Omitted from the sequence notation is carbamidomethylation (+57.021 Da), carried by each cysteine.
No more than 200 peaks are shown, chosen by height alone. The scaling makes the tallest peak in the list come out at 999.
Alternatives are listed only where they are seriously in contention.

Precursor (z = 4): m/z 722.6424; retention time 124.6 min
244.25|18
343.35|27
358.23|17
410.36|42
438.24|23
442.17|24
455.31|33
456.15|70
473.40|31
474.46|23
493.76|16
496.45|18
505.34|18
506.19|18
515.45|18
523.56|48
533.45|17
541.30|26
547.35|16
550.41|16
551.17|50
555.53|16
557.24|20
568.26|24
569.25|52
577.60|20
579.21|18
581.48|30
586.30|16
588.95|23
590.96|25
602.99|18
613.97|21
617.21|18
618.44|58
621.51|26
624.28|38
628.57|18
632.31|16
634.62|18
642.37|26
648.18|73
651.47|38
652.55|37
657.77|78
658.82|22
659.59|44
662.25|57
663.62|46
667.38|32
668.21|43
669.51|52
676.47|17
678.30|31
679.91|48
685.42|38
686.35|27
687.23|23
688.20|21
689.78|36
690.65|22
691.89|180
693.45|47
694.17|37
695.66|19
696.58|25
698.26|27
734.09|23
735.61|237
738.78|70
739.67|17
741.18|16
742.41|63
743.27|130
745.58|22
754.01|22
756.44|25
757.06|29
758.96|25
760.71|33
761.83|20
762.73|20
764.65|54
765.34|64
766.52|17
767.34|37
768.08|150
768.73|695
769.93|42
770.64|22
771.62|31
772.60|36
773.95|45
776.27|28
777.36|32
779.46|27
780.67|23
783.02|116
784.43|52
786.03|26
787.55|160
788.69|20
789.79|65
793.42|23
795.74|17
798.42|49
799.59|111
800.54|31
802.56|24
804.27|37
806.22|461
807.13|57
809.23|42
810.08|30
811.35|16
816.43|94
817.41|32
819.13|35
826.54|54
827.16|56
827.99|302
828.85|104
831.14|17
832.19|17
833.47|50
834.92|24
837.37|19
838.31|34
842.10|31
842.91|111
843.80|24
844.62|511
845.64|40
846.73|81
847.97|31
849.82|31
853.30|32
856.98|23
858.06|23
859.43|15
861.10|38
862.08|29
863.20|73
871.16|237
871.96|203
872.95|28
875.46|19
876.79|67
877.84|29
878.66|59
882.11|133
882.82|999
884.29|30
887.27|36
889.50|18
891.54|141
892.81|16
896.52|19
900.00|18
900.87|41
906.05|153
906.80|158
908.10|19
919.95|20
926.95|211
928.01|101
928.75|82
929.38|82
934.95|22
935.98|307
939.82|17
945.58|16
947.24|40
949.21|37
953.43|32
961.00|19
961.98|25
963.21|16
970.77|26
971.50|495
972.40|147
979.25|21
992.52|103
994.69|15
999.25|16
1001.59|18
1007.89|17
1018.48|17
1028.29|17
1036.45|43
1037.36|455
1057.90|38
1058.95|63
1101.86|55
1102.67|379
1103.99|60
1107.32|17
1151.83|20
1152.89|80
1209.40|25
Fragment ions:
y7+	768.73
y7+ M+1	769.93
y23+++	806.22
b8+	816.43
b8+ M+1	817.41
y16++	827.99
y24+++	844.62
y17++	871.16
y26+++	906.05
b9-H2O+	929.38
y18++	935.98
y19++	971.50
Candidates, best first:
1) DGANDLVMMAESGLGIAFKAKPKVQLLA | near certain, 99%
Mass error: +2.0 ppm | Share of listed intensity explained: 26% | Cleavages seen: 9 of 27 | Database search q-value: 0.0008 | Protein match: Probable phosphoserine phosphatase (SPBC3H7.07c, O74382) | Position in protein: 240-267 | Taxon: Schizosaccharomyces pombe

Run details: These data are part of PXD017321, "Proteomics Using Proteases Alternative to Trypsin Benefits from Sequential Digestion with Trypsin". The sample was obtained from Schizosaccharomyces pombe OY26. Sample conditions: strain: oy26; material: whole cell lysate; extract: in-gel digest with AspN. Proteins were proteolysed with Asp-N. MS/MS on LTQ Orbitrap Elite, fragmentation by CID. Fragment tolerance: 0.5 m/z.